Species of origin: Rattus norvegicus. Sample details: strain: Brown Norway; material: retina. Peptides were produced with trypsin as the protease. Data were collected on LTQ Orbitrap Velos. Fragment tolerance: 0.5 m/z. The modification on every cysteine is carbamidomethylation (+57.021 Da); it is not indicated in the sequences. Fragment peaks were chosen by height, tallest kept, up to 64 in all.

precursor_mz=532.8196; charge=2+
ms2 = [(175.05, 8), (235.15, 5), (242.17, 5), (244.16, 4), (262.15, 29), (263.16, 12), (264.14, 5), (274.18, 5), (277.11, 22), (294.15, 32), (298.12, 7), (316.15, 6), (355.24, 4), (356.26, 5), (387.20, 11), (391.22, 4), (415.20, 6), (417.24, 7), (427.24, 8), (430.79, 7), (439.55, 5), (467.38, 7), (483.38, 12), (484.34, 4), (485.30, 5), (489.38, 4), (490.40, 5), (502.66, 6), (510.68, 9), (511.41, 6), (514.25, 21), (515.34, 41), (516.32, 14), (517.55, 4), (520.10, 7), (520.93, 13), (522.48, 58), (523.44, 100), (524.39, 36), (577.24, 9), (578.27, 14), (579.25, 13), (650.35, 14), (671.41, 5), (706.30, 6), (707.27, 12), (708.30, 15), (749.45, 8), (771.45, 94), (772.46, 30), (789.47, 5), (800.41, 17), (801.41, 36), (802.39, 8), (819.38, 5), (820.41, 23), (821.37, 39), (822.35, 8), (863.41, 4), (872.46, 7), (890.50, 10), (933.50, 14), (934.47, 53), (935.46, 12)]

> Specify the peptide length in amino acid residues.
Peptide length = 9 residues.

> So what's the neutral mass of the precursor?
In daltons, 1063.625, from (m/z − 1.00728) × 2.

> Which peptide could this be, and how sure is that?
HRPLATITR
Conf.: 90%
Runners-up: none found

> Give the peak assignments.
mz,ion
523.44,prec-H2O^2
771.45,y7
294.15,b2
772.46,y7 isotope
277.11,b2-NH3
890.50,b8
175.05,y1
872.46,b8-H2O
789.47,b7
490.40,y4
391.22,b3

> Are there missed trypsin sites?
Zero missed sites.

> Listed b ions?
b2, b3, b7 and b8.

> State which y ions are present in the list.
y1, y4 and y7.